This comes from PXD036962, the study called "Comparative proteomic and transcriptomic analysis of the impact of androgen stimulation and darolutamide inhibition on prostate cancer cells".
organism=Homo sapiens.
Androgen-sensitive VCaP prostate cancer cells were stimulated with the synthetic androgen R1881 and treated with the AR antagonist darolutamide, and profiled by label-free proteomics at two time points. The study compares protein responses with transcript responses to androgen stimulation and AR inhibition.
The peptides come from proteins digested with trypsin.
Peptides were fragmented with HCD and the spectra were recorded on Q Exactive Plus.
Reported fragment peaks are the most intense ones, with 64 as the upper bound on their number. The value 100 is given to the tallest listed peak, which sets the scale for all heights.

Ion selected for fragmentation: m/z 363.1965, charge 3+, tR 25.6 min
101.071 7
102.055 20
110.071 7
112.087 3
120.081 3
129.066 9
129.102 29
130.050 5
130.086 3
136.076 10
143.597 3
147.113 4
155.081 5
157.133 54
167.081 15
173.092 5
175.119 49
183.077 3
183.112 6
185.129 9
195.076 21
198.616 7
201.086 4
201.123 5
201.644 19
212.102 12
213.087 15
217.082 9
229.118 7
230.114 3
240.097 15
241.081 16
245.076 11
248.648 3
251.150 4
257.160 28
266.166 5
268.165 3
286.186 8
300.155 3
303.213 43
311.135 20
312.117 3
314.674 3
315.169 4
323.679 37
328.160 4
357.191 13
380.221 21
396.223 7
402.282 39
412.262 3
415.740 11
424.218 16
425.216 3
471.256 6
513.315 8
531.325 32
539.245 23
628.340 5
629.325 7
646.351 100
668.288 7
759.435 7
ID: QEAIDEVKR
Probability correct: 99%
Modified residues: none
Calculated mass: 1086.5669 Da
Precursor mass error: +0.7 ppm
Bond coverage: 7 of 8
Observed mass: 1086.568 Da
Ions assigned:
| m/z | ion |
|---|---|
| 101.071 | a1 |
| 102.055 | immonium E |
| 112.087 | immonium R-NH3 |
| 143.597 | y2-NH3 2+ |
| 157.133 | internal AI-CO |
| 173.092 | internal EA-CO |
| 175.119 | y1 |
| 183.077 | internal EA-H2O |
| 185.129 | internal AI |
| 201.086 | internal EA |
| 201.123 | internal ID-CO |
| 201.644 | y3 2+ |
| 217.082 | internal DE-CO |
| 229.118 | internal ID |
| 230.114 | a2 |
| 240.097 | b2-H2O |
| 241.081 | b2-NH3 |
| 245.076 | internal DE |
| 257.160 | y4-H2O 2+ |
| 266.166 | y4 2+ |
| 286.186 | y2-NH3 |
| 300.155 | internal AID |
| 303.213 | y2 |
| 311.135 | b3-H2O |
| 312.117 | b3-NH3 |
| 314.674 | y5-H2O 2+ |
| 315.169 | y5-NH3 2+ |
| 323.679 | y5 2+ |
| 357.191 | precursor-H2O 3+ |
| 380.221 | y6 2+ |
| 402.282 | y3 |
| 415.740 | y7 2+ |
| 424.218 | b4-H2O |
| 471.256 | y8-H2O 2+ |
| 513.315 | y4-H2O |
| 531.325 | y4 |
| 539.245 | b5-H2O |
| 628.340 | y5-H2O |
| 629.325 | y5-NH3 |
| 646.351 | y5 |
| 668.288 | b6-H2O |
| 759.435 | y6 |